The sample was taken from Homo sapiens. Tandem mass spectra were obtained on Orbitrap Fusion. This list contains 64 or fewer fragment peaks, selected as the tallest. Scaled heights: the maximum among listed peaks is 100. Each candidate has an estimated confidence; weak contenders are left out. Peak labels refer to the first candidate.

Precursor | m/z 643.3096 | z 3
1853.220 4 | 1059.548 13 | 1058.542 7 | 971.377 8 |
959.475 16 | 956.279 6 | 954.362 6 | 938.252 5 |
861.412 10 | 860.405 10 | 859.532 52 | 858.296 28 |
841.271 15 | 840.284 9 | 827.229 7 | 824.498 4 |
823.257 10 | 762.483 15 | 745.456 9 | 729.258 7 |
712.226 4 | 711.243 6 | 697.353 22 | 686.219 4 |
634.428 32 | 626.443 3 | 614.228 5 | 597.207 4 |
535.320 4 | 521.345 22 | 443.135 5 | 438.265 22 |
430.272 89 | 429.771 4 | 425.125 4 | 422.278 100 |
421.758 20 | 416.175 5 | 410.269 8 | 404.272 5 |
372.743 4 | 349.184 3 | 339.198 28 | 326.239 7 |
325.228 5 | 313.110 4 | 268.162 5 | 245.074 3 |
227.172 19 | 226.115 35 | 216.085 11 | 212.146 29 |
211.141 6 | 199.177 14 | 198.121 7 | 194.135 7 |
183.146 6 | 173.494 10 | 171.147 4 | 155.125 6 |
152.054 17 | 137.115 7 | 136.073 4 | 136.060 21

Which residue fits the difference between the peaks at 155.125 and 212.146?
The interval measures 57.021 and matches glycine (G), residue mass 57.021.

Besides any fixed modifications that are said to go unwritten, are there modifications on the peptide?
Yes. To be listed: phosphorylation on S5 and a heavy SILAC label on K17.

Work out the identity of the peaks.
137.12 -> y1-H2O, 155.13 -> y1, 183.15 -> internal IP-CO, 194.14 -> y2-H2O, 198.12 -> internal PQ-CO, 211.14 -> internal IP, 212.15 -> y2, 226.12 -> internal PQ, 245.07 -> internal ED, 268.16 -> internal PIG, 325.23 -> y3, 339.20 -> internal IPQ, 404.27 -> y4-H2O, 416.18 -> b4, 421.76 -> y8-NH3 2+, 422.28 -> y4, 430.27 -> y8 2+, 438.27 -> internal PQLV, 521.35 -> y5, 535.32 -> internal PQLVP, 614.23 -> b6-H3PO4, 634.43 -> y6, 729.26 -> b7-H3PO4, 745.46 -> y7-NH3, 762.48 -> y7, 827.23 -> b7, 858.30 -> b8-H3PO4, 859.53 -> y8, 956.28 -> b8, 971.38 -> b9-H3PO4

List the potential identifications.
ATNES(ph)EDEIPQLVPIGK(+8)
Match confidence: 0.95
Alternative assignments: -

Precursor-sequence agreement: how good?
m/z (calc) = 643.3095; error = +0.1 ppm.